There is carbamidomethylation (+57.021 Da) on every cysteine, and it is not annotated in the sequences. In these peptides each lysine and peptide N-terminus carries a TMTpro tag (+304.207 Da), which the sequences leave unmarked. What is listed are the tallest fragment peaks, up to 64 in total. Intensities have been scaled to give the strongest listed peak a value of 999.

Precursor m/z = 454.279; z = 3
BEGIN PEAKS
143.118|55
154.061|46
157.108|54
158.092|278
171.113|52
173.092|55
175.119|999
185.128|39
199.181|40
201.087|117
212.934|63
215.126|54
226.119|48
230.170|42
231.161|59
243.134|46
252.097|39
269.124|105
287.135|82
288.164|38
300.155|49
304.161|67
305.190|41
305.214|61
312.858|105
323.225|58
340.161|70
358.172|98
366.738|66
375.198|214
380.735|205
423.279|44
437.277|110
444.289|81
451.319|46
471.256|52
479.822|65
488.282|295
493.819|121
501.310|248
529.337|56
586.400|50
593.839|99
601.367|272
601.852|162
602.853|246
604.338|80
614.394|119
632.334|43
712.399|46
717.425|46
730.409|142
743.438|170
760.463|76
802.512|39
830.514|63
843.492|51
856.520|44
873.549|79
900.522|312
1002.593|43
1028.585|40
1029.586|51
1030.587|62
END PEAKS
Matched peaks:
  175.119 y1
  900.522 y8
  488.282 y4
  158.092 y1-NH3
  601.367 y5
  501.310 b2-NH3
  375.198 y3
  380.735 b4^2
  743.438 b4-NH3
  730.409 y6
  493.819 b6^2
  614.394 b3-NH3
  201.087 int AE
  437.277 b5^2
  358.172 y3-NH3
  287.135 y2-NH3
  873.549 b5
  760.463 b4
  304.161 y2
  305.214 whole tag
  231.161 b1^2
  529.337 b7^2
  143.118 int GL-CO
  173.092 int AE-CO
  157.108 y1-H2O
  471.256 y4-NH3
  171.113 int GL
  843.492 y7
  300.155 int GLE
  712.399 y6-H2O
  243.134 int LE
  856.520 b5-NH3
  185.128 int LA
Candidate: RGLEILAER 99%
Modifications: only the fixed ones | Bonds covered: 8 of 8 | Taxon: Rattus norvegicus | Observed mass: 1359.815 Da

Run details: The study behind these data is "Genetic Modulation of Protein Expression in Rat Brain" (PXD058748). Organism: Rattus norvegicus. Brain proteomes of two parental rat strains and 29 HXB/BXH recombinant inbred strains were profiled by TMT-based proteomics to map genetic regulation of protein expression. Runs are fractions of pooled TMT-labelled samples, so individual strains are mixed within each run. Sample details: material: whole brain. Digest: trypsin. Acquisition: HCD on Orbitrap Fusion.